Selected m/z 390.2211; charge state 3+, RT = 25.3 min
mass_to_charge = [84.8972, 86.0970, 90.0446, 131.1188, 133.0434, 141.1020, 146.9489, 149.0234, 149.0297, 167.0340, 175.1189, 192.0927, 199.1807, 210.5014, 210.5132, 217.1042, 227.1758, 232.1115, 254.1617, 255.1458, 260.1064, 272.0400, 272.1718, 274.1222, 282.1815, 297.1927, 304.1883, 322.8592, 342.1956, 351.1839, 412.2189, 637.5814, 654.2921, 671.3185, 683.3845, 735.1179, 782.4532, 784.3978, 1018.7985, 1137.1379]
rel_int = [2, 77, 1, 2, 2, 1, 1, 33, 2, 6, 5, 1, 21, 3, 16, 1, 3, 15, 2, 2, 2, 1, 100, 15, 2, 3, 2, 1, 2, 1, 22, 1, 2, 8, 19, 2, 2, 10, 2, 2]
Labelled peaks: [(175.1189, "y(1)"), (272.1718, "y(2)"), (683.3845, "y(6)"), (342.1956, "y(6)^2"), (227.1758, "b(2)"), (782.4532, "b(7)"), (254.1617, "y(2)-18"), (255.1458, "y(2)-17"), (199.1807, "a(2)"), (232.1115, "internal C(+57.02)V-28"), (260.1064, "internal C(+57.02)V"), (274.1222, "internal LC(+57.02)"), (297.1927, "internal PAK"), (412.2189, "internal PAKD"), (86.0970, "immonium L/I"), (133.0434, "immonium C(cam)")]
Proposed sequence: ILC(+57.02)VPAKDPR [near certain]
Formula: C51H89N15O14S
Calculated monoisotopic mass: 1167.6434 Da
Source protein: Inorganic pyrophosphatase (ppa, P80507)
Protein's organism: Synechocystis sp.
Precursor neutral mass: 1167.641 Da
Order not fixed by the main ion series: C3-V4, P5-K7

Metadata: The biological material was derived from Synechocystis sp. PCC 6803 substr. GT-I. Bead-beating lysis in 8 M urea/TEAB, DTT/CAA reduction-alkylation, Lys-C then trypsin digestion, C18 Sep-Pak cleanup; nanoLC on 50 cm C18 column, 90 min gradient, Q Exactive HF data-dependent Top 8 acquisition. Conditions of this sample: strain: PCC 6803 substrain GT-I; material: cells; medium: BG-11; setting: turbidostat photobioreactor, artificial day-night light regime, 7% CO2. Proteins were cut into peptides with trypsin. The measurements used Q Exactive HF as the mass spectrometer and HCD for fragmentation.